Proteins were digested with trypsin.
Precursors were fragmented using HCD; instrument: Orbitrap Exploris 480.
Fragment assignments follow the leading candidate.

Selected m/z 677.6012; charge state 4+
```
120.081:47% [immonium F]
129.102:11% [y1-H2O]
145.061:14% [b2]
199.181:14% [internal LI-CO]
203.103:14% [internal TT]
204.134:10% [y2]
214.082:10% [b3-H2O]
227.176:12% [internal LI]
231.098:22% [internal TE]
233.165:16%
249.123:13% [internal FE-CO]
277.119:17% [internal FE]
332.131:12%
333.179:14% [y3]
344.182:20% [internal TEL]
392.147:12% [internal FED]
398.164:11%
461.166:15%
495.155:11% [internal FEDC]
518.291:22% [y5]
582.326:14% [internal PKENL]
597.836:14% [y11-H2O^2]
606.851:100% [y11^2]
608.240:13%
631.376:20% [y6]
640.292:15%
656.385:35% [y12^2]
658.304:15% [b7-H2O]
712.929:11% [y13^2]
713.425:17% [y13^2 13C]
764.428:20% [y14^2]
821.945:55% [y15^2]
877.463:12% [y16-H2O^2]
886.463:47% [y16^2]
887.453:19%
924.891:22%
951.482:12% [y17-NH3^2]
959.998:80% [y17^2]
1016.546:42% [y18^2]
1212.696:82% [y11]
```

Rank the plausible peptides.
GSSTTELIFEDCIVPKENLLGKEGK
Match confidence: 0.99

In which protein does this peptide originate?
Acyl-CoA dehydrogenase (CPZ25_015210, A0A4P9CAK9), residues 206 to 230.

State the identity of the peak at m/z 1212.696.
It is y11 at m/z 1212.696: the last 11 residues (PKENLLGKEGK), charge 1+.